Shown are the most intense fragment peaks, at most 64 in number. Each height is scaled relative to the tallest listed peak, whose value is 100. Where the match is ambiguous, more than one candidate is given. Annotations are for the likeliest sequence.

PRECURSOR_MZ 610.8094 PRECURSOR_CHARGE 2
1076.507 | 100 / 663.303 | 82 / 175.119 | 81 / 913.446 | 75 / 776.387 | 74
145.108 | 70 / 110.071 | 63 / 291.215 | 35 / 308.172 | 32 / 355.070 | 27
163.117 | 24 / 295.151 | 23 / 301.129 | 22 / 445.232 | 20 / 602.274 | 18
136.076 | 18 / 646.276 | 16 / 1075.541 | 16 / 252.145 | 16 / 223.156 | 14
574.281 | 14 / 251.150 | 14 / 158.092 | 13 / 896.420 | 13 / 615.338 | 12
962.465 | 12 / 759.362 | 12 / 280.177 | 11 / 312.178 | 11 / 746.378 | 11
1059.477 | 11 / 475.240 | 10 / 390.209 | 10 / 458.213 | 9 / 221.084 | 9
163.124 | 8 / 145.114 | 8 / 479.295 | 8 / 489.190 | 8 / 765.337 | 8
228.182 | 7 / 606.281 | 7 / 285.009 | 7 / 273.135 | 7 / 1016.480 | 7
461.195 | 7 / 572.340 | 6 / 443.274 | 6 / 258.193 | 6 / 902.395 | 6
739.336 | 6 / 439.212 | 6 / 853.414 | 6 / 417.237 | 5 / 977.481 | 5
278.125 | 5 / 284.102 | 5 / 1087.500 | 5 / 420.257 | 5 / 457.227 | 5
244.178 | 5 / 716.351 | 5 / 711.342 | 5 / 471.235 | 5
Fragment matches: 110.071: imm. H, 136.076: imm. Y, 145.108: whole tag, 158.092: y1-17, 175.119: y1, 223.156: int HL-28, 251.150: int HL, 273.135: int YH-28, 280.177: a1, 295.151: y2-17, 301.129: int YH, 308.172: b1, 312.178: y2, 417.237: a2, 439.212: int HLGM, 445.232: b2, 457.227: y7(2+), 458.213: y3-17, 475.240: y3, 489.190: int GMYH, 606.281: y4, 615.338: b4, 646.276: y5-17, 663.303: y5, 746.378: b5, 759.362: y6-17, 776.387: y6, 896.420: y7-17, 913.446: y7
Plausible peptides:
- (+144.10)-YHLGMYHR, probability 99%
Modified residues: an iTRAQ 4-plex tag on the N-terminus | Formula: C53[13C]3H81N16[15N]O12S | Share of listed intensity explained: 63% | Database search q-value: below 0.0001 | Source protein: 2-oxoglutarate dehydrogenase complex component E1 (Ogdh, Q60597) | Location: 349-356 | Neutral mass: 1219.604 Da

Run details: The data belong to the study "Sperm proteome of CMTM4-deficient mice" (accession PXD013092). Organism(s): Mus musculus. Conditions of this sample: material: sperm; itraq mix: Cmtm4 knockout and wild type. Protein cleavage by trypsin. Analysis was carried out on Q Exactive.